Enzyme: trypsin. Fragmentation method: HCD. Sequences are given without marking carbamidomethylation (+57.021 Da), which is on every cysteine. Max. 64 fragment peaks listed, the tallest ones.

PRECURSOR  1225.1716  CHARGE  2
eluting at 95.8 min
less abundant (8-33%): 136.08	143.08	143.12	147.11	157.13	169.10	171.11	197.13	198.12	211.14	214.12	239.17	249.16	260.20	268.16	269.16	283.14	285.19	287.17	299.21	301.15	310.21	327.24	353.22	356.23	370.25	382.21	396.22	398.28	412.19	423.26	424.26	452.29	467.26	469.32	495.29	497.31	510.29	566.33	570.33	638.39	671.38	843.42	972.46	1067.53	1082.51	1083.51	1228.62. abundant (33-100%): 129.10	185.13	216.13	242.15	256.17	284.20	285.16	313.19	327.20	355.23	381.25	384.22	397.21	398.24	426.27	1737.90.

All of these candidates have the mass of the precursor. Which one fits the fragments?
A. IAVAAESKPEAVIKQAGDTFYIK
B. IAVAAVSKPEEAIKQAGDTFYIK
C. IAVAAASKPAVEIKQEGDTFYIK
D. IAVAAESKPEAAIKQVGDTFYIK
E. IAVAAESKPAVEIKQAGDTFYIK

IAVAAASKPAVEIKQEGDTFYIK, option C. Matches among the b and y ions: 10 for A, 10 for B, 14 for C, 10 for D and 10 for E.

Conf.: 0.99
Ion assignments: 129.10 (y1-H2O+), 136.08 (imm(Y)), 147.11 (y1+), 157.13 (a2+), 185.13 (b2+), 214.12 (internal-AAA), 242.15 (internal-AVA), 260.20 (y2+), 268.16 (internal-PAV), 269.16 (internal-ASK-H2O), 284.20 (b3+), 287.17 (internal-ASK), 301.15 (internal-AAAS), 313.19 (internal-SKP), 327.24 (a4+), 355.23 (b4+), 370.25 (internal-IKQ), 384.22 (internal-ASKP), 397.21 (internal-PAVE), 398.28 (a5+), 412.19 (internal-TFY), 423.26 (y3+), 426.27 (b5+), 469.32 (a6+), 497.31 (b6+), 510.29 (internal-PAVEI), 566.33 (b7-H2O+), 570.33 (y4+), 638.39 (internal-PAVEIK), 671.38 (y5+), 843.42 (y7+), 972.46 (y8+), 1082.51 (y9-H2O+), 1083.51 (y9-NH3+), 1228.62 (y10+), 1737.90 (y15+)